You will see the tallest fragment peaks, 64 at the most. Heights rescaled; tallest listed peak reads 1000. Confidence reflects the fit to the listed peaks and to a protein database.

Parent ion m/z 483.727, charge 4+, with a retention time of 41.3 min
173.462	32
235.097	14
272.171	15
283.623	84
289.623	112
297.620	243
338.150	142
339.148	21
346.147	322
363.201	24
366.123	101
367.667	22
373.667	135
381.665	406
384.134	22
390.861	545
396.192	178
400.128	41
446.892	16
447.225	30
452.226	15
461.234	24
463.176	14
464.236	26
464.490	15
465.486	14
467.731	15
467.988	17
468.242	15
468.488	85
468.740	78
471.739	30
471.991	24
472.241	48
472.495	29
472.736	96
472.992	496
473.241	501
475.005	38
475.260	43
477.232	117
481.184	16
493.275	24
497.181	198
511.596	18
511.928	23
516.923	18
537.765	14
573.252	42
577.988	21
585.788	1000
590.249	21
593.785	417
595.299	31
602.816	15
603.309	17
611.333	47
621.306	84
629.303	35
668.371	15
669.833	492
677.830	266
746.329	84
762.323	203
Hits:
* HMDPPPAPM[Oxidation]QDRSPSPR: favoured
* HM[Oxidation]DPPPAPMQDRSPSPR: outside chance
Too few site-determining ions to place the modification firmly.
Source protein: Microtubule-associated protein 1B (Map1b, P14873)
Neutral mass: 1930.879 Da
What each peak is (top candidate):
mz,ion
272.171,y2
289.623,b5²⁺
338.150,b6²⁺
363.201,PPPA internal
366.123,b3-H2O
373.667,b7²⁺
384.134,b3
396.192,y10³⁺
452.226,y12³⁺
463.176,b4-H2O
471.739,y8²⁺
481.184,b4
516.923,y14³⁺
593.785,y10²⁺
629.303,y11²⁺
677.830,y12²⁺
746.329,b7

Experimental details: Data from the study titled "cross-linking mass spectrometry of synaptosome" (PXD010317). Organism: Mus musculus. Recorded for this sample: run type: fraction series; strain: C57BL/6; material: hippocampus; extract: synaptosome fraction; treatment: DSSO cross-linking; fraction: SCX fraction 19. The digestion used trypsin. Fragmentation by CID; spectra measured on LTQ Orbitrap Elite.